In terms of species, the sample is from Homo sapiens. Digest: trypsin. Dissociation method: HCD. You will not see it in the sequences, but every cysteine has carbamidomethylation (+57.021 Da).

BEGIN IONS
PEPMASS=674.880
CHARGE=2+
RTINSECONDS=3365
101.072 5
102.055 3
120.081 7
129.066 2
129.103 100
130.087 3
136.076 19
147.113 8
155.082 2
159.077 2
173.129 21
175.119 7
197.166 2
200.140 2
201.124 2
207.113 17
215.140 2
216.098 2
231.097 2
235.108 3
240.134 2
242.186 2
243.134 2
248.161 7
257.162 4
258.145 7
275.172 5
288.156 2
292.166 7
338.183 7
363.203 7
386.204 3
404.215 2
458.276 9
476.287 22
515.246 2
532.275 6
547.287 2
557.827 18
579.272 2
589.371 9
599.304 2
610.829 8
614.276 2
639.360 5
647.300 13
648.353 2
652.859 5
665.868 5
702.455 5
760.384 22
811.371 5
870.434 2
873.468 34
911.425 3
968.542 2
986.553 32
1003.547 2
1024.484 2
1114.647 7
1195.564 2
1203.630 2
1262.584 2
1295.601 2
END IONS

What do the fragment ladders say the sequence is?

The precursor sits at m/z 674.880 with charge 2+, so the neutral mass is 1347.745 Da.

y ions, from the C-terminus, starting at water plus a proton (19.018):
y1 147.113: +128.095 = K
y2 275.172: +128.059 = Q
y3 404.215: +129.043 = E
y4 532.275: +128.060 = Q
y5 647.300: +115.025 = D
y6 760.384: +113.084 = L/I
y7 873.468: +113.084 = L/I
y8 986.553: +113.085 = L/I
y9 1114.647: +128.094 = K
Last y -> MH+ (whole peptide): 234.11 = a gap, perhaps A + Y, or F + S, or H + P

Reading from the N-terminal end, the b series starts at a proton (1.007):
b2 235.108: +234.101 = a gap, perhaps A + Y, or F + S, or H + P
b3 363.203: +128.095 = K
b4 476.287: +113.084 = L/I
b5 589.371: +113.084 = L/I
b6 702.455: +113.084 = L/I

Sequence with mass gaps: (234.101 Da)KLLLDQEQK. I and L are not distinguished.

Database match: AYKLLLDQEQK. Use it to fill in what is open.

234.101 Da is AY, whose residues add up to 234.100.
Total: 1347.740 Da calculated, 1347.745 Da from the precursor.

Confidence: 99%
Fragment matches: 129.103 -> y1-H2O, 873.468 -> y7, 986.553 -> y8, 476.287 -> b4, 760.384 -> y6, 136.076 -> immonium Y, 557.827 -> y9^2+, 207.113 -> a2, 647.300 -> y5, 458.276 -> b4-H2O, 589.371 -> b5, 147.113 -> y1, 292.166 -> int(YK), 258.145 -> y2-NH3, 363.203 -> b3, 1114.647 -> y9, 532.275 -> y4, 275.172 -> y2, 665.868 -> p-H2O^2+, 639.360 -> y10^2+, 702.455 -> b6, 101.072 -> immonium Q, 257.162 -> y2-H2O, 386.204 -> y3-H2O, 130.087 -> y1-NH3, 102.055 -> immonium E, 235.108 -> b2, 404.215 -> y3, 968.542 -> y8-H2O, 515.246 -> y4-NH3, 242.186 -> int(KL)